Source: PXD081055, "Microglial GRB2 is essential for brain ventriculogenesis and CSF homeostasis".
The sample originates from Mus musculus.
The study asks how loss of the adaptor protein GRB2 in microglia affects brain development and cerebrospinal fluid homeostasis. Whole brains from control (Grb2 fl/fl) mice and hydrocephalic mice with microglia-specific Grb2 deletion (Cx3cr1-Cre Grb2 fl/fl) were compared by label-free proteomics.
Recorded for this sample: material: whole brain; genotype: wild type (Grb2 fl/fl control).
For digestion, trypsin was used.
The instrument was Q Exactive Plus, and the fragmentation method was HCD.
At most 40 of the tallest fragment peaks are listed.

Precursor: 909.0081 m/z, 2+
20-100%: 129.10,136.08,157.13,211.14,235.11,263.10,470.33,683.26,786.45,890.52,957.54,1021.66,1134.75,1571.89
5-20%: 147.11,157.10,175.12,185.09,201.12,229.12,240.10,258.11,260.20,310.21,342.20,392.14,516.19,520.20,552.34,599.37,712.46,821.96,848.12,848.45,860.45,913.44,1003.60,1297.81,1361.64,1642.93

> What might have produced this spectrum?
* DFEQYLPLVIEPLIK - near certain, 99%

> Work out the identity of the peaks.
y9 (1021.66), y4 (470.33), a2 (235.11), Imm-Y (136.08), b2 (263.10), b5 (683.26), int. LP (211.14), y10 (1134.75), y1-H2O (129.10), int. EQ (258.11), b4 (520.20), int. PLV (310.21), y2 (260.20), b3 (392.14), y1 (147.11), int. PLVIE (552.34), y11 (1297.81), int. EQ-H2O (240.10), int. VIE (342.20), y6 (712.46), y5 (599.37)